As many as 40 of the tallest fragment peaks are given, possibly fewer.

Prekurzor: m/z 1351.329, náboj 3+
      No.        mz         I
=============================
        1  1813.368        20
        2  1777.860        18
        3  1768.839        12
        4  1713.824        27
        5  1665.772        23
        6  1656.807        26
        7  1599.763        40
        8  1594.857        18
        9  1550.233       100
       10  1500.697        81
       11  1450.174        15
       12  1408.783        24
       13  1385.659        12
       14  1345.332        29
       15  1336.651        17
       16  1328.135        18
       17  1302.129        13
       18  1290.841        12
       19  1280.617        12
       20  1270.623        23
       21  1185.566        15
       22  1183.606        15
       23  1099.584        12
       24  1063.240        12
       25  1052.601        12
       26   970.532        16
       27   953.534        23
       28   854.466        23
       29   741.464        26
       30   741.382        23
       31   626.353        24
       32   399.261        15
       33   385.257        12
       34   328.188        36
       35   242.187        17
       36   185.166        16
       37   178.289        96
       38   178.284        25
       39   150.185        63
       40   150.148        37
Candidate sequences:
1. LVDVAQDLVVTEDDC(pam)GTHEGIMMTPVIEGGDVKEPLR (0.85)
PTMs: propionamide on C15 | Molecular formula: C172H283N45O61S3 | Explained intensity: 63% | Bond coverage: 19 of 36 | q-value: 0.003 | Protein: DNA-directed RNA polymerase subunit beta' (rpoC, P0A8T8)
Assignments:
a2 185.166
b3 328.188
y3 385.257
b6 626.353
b7 741.382
y6 741.464
b8 854.466
b9 953.534
y9 970.532
b10 1052.601
y10 1099.584
y22²⁺ 1183.606
y23²⁺ 1270.623
y35³⁺ 1280.617
y24²⁺ 1328.135
prec-H2O³⁺ 1345.332
y25²⁺ 1385.659
y13 1408.783
y26²⁺ 1450.174
y27²⁺ 1500.697
y28²⁺ 1550.233
y29²⁺ 1599.763
y31²⁺ 1713.824
y32-H2O²⁺ 1768.839
y32²⁺ 1777.860
y33²⁺ 1813.368

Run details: Biological source: Escherichia coli. Recorded for this sample: fraction: peptide SEC fraction 6. Peptides were produced with trypsin as the protease. Acquisition: HCD on Orbitrap Fusion Lumos.